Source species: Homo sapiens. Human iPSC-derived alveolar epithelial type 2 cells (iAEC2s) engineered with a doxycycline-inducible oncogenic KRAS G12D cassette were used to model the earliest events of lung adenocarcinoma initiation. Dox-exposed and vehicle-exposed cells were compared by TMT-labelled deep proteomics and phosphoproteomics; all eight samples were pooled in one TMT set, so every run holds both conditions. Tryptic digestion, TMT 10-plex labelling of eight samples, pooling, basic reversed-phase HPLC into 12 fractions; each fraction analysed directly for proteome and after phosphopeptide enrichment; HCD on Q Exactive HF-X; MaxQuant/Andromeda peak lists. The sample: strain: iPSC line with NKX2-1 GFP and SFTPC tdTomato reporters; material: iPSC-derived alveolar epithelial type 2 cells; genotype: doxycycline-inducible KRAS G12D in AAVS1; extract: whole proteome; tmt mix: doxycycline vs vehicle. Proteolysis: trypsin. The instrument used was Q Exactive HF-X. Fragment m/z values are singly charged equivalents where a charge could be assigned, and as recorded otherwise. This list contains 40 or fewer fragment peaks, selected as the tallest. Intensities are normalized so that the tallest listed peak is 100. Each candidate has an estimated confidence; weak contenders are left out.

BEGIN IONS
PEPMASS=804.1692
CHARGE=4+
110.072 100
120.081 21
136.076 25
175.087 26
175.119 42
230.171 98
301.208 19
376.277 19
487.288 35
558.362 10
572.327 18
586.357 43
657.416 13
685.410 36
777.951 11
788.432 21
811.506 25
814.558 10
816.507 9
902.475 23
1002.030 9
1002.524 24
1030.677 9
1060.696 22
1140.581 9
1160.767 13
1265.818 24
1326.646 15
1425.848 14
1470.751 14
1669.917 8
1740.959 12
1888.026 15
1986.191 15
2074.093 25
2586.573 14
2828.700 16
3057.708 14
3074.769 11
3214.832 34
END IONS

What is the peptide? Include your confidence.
{"(tmt)-AWVW(ox)NTHADFADEC(cam)PK(tmt)PELLAIR": "90%"}

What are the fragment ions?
{"110.072": "imm(H)", "120.081": "imm(F)", "175.119": "y1", "230.171": "tag ion", "301.208": "b1", "487.288": "b2", "558.362": "a3", "586.357": "b3", "777.951": "y11++", "788.432": "b4", "811.506": "y7", "902.475": "b5", "1002.030": "y15++", "1140.581": "b7", "1265.818": "y9", "1326.646": "b9", "1425.848": "y10", "1669.917": "y12", "1740.959": "y13", "1888.026": "y14", "2074.093": "y16"}

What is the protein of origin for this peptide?
Ran-specific GTPase-activating protein (RANBP1, P43487), residues 119 to 141.

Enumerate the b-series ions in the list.
b1, b2, b3, b4, b5, b7 and b9.

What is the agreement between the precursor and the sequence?
The theoretical m/z is 804.1693, which gives an error of -0.2 ppm.

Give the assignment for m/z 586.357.
It is b3 at m/z 586.357: the first 3 residues (AWV), charge 1+.